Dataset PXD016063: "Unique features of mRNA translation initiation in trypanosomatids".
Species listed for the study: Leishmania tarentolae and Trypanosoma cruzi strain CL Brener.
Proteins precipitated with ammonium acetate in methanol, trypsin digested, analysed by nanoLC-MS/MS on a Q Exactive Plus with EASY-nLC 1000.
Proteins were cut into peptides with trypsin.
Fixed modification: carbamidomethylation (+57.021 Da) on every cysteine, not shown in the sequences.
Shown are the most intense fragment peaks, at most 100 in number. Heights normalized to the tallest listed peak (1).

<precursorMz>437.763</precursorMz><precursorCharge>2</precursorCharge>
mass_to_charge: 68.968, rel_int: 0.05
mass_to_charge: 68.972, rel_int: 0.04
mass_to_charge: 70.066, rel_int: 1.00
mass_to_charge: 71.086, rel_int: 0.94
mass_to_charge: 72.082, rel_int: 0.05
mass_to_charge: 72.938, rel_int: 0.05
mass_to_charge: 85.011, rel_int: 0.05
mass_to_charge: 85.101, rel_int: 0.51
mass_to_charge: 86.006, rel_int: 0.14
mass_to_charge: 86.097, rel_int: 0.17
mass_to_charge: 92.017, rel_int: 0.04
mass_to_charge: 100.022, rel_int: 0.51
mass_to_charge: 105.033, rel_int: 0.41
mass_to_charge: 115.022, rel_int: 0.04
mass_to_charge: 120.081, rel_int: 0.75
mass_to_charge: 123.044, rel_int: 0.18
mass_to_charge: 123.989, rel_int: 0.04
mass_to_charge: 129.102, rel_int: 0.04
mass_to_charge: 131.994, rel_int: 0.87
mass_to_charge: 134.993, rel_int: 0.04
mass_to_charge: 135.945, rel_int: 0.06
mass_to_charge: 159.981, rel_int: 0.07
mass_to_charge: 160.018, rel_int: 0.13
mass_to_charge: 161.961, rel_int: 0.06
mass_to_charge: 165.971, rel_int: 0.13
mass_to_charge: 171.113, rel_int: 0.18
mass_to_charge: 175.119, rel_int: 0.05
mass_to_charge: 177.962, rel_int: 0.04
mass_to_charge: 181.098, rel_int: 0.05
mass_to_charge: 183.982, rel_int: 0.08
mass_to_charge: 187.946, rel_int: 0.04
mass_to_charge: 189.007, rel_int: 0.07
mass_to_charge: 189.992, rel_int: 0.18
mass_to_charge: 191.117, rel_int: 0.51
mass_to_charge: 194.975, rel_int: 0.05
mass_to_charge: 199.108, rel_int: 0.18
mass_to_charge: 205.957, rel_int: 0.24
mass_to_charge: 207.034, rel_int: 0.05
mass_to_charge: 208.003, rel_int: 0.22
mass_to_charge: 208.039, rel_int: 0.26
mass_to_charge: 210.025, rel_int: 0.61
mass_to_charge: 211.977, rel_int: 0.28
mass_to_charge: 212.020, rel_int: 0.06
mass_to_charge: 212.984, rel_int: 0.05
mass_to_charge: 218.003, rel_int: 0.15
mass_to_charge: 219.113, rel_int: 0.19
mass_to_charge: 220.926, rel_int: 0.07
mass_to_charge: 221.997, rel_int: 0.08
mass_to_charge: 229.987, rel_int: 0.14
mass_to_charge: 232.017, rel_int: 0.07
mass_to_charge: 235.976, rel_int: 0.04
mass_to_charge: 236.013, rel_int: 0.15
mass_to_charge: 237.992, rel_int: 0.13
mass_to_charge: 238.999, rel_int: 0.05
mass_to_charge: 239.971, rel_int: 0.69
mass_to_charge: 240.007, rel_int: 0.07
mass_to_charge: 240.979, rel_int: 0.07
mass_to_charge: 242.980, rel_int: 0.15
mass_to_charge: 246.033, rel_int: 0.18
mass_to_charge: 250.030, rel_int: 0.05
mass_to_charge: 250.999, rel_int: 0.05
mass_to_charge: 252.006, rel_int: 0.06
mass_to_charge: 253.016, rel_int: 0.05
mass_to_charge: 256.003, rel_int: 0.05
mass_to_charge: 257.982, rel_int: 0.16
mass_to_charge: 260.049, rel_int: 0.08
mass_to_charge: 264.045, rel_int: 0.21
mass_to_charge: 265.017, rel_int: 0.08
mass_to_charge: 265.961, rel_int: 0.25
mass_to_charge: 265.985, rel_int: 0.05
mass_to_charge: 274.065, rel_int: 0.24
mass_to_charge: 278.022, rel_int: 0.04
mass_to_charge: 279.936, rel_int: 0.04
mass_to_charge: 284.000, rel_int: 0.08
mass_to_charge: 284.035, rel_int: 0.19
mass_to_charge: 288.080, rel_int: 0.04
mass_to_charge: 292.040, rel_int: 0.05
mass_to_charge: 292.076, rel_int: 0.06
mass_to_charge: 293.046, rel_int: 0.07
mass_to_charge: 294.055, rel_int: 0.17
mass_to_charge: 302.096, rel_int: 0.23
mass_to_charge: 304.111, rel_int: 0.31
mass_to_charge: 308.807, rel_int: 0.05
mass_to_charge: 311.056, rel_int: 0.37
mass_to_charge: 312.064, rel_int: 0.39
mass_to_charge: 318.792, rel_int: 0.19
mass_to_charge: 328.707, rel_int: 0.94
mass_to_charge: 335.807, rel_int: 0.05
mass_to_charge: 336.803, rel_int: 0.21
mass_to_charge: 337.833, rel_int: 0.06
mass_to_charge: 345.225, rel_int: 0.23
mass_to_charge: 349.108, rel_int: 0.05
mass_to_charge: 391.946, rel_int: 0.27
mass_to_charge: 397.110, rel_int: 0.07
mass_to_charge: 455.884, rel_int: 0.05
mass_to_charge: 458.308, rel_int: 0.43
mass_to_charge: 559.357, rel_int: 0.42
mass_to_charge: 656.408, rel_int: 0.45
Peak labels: 70.066 [imm. P]; 86.097 [imm. L/I]; 120.081 [imm. F]; 175.119 [y1]; 191.117 [a2]; 219.113 [b2]; 328.707 [y6 2+]; 345.225 [y3]; 458.308 [y4]; 559.357 [y5]; 656.408 [y6]
Top candidate: FAPTIGIR
Estimated probability: 98%
Modified residues: none; Elemental formula: C41H67N11O10; Theoretical neutral mass: 873.5072 Da; Matched intensity: 28%; Bonds covered: 5 of 7; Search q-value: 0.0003; From protein: 60S ribosomal protein L13 (Tc00.1047053508153.280, Q4E661); Protein positions: 94-101; Precursor neutral mass: 873.511 Da; Residues whose order the peaks leave open: F1-A2, G6-I7